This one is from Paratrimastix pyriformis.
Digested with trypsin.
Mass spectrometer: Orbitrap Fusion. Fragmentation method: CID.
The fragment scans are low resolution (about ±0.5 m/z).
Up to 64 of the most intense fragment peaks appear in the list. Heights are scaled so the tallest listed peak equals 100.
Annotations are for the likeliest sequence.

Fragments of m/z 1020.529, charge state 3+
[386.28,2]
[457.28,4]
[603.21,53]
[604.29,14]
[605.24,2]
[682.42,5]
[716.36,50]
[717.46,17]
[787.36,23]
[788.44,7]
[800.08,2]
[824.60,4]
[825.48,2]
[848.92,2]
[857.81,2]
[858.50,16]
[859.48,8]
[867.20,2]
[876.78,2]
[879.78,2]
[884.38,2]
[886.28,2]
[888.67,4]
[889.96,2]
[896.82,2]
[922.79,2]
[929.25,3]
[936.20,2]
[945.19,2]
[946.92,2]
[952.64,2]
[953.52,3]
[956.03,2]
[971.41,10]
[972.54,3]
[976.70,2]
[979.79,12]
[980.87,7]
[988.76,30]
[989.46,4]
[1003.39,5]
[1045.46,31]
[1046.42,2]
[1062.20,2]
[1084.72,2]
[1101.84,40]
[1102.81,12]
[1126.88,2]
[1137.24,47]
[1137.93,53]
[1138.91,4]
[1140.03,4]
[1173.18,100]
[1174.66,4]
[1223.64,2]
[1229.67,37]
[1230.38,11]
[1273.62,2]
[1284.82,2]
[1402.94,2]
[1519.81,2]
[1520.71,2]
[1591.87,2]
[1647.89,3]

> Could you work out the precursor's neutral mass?
3058.565 Da [(m/z − 1.00728) × 3].

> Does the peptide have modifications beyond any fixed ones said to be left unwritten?
Yes. What should be reported: a TMT 6/10/11-plex tag on the N-terminus.

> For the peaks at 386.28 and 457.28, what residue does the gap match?
The residue mass of alanine (A) is 71.04, which matches the gap of 71.00.

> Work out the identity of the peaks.
m/z 603.21: y5+
m/z 716.36: y6+ +L
m/z 787.36: y7+ +A
m/z 858.50: y8+ +A
m/z 971.41: y9+ +L
m/z 386.28: b2+ +[TMT6plex]-GV
m/z 457.28: b3+ +A
m/z 682.42: b5+ +PQ
m/z 1273.62: b10+
m/z 888.67: b14++
m/z 988.76: b16++ +EA
m/z 1045.46: b17++ +L
m/z 1101.84: b18++ +L
m/z 1137.24: b19++ +A
m/z 979.79: b16-H2O++ or b8+
m/z 604.29: y5+ M+1
m/z 717.46: y6+ M+1
m/z 788.44: y7+ M+1
m/z 859.48: y8+ M+1
m/z 972.54: y9+ M+1

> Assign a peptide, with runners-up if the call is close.
1) [TMT6plex]-GVAPQPTVFFQNMEEALLAALPEDSR (almost certain)

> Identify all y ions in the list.
y5, y6, y7, y8 and y9.

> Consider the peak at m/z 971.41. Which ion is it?
m/z 971.41, ion y9+, the last 9 residues (LAALPEDSR), charge 1+.

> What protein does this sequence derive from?
BOS complex subunit NCLN (PAPYR_1996, A0ABQ8UQJ0), residues 315 to 340.

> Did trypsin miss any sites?
No, none.